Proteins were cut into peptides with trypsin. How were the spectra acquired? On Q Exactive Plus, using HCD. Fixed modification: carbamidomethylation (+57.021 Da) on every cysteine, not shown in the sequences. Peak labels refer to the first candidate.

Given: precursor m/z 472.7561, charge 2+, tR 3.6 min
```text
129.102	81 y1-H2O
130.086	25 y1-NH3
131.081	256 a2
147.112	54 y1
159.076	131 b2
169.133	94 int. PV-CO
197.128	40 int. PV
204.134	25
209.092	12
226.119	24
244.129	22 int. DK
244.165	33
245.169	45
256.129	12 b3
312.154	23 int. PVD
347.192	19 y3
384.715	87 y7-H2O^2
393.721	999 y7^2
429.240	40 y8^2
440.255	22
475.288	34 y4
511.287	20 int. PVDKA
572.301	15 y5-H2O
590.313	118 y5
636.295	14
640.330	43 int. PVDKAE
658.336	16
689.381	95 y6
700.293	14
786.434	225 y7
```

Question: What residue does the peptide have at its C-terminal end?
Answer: That is lysine (K).

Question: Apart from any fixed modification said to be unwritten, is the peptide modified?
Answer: No, none.

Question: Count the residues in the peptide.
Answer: It has 9 residues.

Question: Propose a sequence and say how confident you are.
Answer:
1) SAPVDKAEK, confident

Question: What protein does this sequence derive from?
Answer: Protein disulfide-isomerase (Mp_3g15650, A0AAF6B162), residues 496 to 504; it is shared, with other genes numbering 1.